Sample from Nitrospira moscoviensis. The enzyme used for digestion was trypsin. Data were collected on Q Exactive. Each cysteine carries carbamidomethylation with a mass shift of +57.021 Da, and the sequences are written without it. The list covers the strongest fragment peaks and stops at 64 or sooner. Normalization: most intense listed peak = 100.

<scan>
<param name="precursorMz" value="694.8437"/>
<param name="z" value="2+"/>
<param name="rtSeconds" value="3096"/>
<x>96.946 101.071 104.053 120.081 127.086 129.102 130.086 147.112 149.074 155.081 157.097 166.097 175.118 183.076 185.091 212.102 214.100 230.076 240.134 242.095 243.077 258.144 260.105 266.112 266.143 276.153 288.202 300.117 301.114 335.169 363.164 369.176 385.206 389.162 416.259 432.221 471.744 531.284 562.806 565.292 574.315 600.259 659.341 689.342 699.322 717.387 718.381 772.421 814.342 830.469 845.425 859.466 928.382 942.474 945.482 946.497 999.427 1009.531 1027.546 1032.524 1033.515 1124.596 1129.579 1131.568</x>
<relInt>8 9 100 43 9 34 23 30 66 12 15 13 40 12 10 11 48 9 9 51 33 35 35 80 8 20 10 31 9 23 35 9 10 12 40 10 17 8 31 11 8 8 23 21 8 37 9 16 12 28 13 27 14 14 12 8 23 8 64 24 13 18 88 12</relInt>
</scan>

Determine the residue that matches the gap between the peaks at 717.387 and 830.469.
It works out to 113.082, which fits leucine or isoleucine (L/I) (residue mass 113.084).

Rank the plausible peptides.
MQPSDISVDQIR (0.99)

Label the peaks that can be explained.
101.071 [immonium Q], 104.053 [immonium M], 175.118 [y1], 242.095 [b2-H2O], 243.077 [b2-NH3], 260.105 [b2], 288.202 [y2], 300.117 [internal-PSD], 416.259 [y3], 531.284 [y4], 565.292 [y10++], 717.387 [y6], 830.469 [y7], 1032.524 [y9], 1129.579 [y10]

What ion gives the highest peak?
The ion immonium M gives the peak at m/z 104.053; it corresponds to the immonium ion of methionine.

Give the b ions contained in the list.
b2.

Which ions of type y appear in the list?
y1, y2, y3, y4, y6, y7, y9 and y10.

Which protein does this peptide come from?
Polymerase beta nucleotidyltransferase domain-containing protein (NITMOv2_2741, A0A0K2GDX1), residues 1 to 12.